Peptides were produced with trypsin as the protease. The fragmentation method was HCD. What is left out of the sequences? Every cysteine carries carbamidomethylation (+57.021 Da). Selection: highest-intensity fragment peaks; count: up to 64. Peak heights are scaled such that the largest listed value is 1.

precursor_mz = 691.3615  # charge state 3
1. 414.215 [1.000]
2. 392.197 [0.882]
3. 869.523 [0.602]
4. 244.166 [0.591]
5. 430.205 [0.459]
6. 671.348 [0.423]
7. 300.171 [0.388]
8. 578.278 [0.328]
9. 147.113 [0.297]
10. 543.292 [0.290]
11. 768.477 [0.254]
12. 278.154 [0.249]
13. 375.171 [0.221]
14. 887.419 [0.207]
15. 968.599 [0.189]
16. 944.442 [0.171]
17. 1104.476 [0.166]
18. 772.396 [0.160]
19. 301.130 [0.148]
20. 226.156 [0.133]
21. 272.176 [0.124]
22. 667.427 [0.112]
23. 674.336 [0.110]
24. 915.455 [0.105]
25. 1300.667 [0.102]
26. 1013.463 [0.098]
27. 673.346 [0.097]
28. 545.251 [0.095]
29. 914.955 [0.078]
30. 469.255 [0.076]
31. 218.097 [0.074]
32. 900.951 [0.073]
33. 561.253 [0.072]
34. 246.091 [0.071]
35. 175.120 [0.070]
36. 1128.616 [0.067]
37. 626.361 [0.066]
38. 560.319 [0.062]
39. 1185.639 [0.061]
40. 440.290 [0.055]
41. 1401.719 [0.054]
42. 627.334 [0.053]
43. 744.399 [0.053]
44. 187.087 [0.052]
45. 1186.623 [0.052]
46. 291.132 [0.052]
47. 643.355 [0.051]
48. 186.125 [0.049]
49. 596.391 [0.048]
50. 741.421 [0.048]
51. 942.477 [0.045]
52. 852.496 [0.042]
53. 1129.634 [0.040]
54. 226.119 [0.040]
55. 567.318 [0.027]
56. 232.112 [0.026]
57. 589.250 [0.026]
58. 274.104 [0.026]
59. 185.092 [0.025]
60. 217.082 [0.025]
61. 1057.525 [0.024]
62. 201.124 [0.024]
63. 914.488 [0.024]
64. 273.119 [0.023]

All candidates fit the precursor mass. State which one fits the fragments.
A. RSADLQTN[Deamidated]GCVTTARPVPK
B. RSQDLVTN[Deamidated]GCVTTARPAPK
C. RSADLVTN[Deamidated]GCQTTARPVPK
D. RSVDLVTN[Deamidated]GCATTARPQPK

A, RSADLQTN[Deamidated]GCVTTARPVPK. Looking at matched b and y ions, we get 20 for A, 4 for B, 11 for C and 4 for D.

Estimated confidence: 99%
Fragment matches: 147.113 (y1), 201.124 (internal VT), 217.082 (internal TN[Deamidated]), 226.156 (y2-H2O), 244.166 (y2), 274.104 (internal SAD), 430.205 (b4), 440.290 (y4), 543.292 (b5), 596.391 (y5), 643.355 (a6), 667.427 (y6), 671.348 (b6), 744.399 (a7), 768.477 (y7), 772.396 (b7), 852.496 (y8-NH3), 869.523 (y8), 887.419 (b8), 914.955 (b17++), 915.455 (b17++ isotope), 944.442 (b9), 968.599 (y9), 1104.476 (b10), 1128.616 (y10), 1185.639 (y11), 1300.667 (y12), 1401.719 (y13)